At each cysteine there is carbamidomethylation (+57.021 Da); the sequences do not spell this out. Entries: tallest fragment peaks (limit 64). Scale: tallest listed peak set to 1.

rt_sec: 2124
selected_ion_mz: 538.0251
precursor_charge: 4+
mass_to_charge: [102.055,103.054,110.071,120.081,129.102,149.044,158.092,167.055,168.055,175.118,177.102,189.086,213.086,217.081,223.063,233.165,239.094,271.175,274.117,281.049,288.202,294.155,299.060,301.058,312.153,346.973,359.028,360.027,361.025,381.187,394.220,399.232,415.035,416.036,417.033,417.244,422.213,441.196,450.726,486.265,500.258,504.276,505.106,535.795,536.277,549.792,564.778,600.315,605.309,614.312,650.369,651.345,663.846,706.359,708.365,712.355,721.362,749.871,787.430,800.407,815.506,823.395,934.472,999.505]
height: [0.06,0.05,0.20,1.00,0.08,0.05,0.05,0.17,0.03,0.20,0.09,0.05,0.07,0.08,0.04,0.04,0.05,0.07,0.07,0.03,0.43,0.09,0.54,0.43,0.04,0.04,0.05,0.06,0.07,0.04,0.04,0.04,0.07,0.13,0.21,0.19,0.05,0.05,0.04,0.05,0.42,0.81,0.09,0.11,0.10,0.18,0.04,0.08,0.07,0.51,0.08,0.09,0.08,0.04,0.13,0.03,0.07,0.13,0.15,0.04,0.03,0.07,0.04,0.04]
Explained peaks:
ion	m/z
y1 +R	175.118
y2 +L	288.202
y3 +E	417.244
y4 +S	504.276
y5 +F	651.345
y6 +G	708.365
y7 +D	823.395
b3 +VGH	294.155
b4 +S	381.187
b6 +IR	650.369
b7 +H	787.430
b7²⁺	394.220
b9 +PD	999.505
b9²⁺	500.258
b10²⁺ +V	549.792
b11²⁺ +E	614.312
b12²⁺ +V	663.846
b13²⁺ +D	721.362
b14²⁺ +G	749.871
y1-NH3	158.092
y2-NH3	271.175
y3-H2O	399.232
y4-H2O	486.265
b11-H2O²⁺	605.309
b13-H2O²⁺	712.355
a2	129.102
internal-SE-CO	189.086
internal-PD	213.086
internal-SE	217.081
internal-PDV	312.153
internal-PDVE	441.196
imm(E)	102.055
imm(H)	110.071
imm(F)	120.081
Ranked matches:
- VGHSIRHPDVEVDGFSELR: high, 99%
Mods: none; Molecular formula: C93H145N29O30; Calculated monoisotopic mass: 2148.0712 Da; Matched intensity: 67%; Bonds covered: 14 of 18; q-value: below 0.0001; Source protein: Poly [ADP-ribose] polymerase 1 (PARP1, P09874); Position in protein: 60-78; Protein's organism: Homo sapiens; Order not fixed by the main ion series: V1-H3, I5-R6, P8-D9

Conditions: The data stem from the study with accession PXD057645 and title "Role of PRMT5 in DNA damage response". Material from Homo sapiens was analysed. Protein reduced with 5 mM TCEP, alkylated with 50 mM iodoacetamide, trypsin digested (1:50, 16 h, 37 °C), C18 desalted, resuspended in 2% acetonitrile/0.1% formic acid; LC-MS/MS on Orbitrap Exploris 240. Experimental condition: treatment: untreated. Digestion: trypsin. Spectra were acquired by HCD fragmentation; the instrument was Orbitrap Exploris 240.